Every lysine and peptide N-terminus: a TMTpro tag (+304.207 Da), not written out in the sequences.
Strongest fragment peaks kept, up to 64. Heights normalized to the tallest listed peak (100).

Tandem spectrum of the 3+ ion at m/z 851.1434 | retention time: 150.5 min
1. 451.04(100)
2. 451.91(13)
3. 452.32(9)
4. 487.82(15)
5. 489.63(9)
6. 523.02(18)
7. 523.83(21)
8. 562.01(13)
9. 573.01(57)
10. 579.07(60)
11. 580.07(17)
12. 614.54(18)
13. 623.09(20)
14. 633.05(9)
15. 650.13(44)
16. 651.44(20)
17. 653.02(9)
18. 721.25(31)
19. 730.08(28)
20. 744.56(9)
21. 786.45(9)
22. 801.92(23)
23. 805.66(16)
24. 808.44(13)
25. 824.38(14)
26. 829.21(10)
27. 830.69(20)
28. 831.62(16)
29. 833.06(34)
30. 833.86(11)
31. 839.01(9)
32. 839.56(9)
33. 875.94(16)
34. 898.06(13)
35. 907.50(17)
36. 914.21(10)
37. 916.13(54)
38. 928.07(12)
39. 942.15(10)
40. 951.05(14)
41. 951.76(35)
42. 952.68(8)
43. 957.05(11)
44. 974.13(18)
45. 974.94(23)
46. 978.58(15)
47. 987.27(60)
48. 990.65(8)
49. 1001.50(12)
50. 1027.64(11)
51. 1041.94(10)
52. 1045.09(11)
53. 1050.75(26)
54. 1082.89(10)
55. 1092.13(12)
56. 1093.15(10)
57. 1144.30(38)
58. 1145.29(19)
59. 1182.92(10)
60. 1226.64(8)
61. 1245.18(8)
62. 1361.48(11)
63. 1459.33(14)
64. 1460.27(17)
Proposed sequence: LSGAEIVAVTDVNQEAAQK
Estimated confidence: 0.99
Could also be: -
Modifications: only the fixed ones
Molecular formula: C98[13C]14H189N25[15N]4O37
Precursor error: -2.6 ppm
Measured neutral mass: 2550.408 Da
Fragment matches:
451.04  y1
579.07  y2
650.13  y3
721.25  y4
489.63  y6 2+
839.01  y13 2+
562.01  b3
633.05  b4
1144.30  b9
573.01  b9 2+
623.09  b10 2+
730.08  b12 2+
916.13  b15 2+
951.76  b16 2+
987.27  b17 2+
1050.75  b18 2+
1041.94  b18-H2O 2+
451.91  y1 13C
580.07  y2 13C
1145.29  b9 13C

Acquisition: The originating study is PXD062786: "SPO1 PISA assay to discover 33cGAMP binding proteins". The sample was taken from Bacillus phage SPO1. Sample conditions: material: phage-infected cell lysate; extract: soluble protein after heat treatment (PISA); multiplexed conditions: buffer control, 3′3′-cGAMP 200 µM, 3′3′-cGG 200 µM; heat gradient 48–58 °C. Enzymatic digestion was performed using trypsin. These are CID spectra acquired on Orbitrap Eclipse. Fragments were measured at unit resolution, so match them within 0.5 m/z.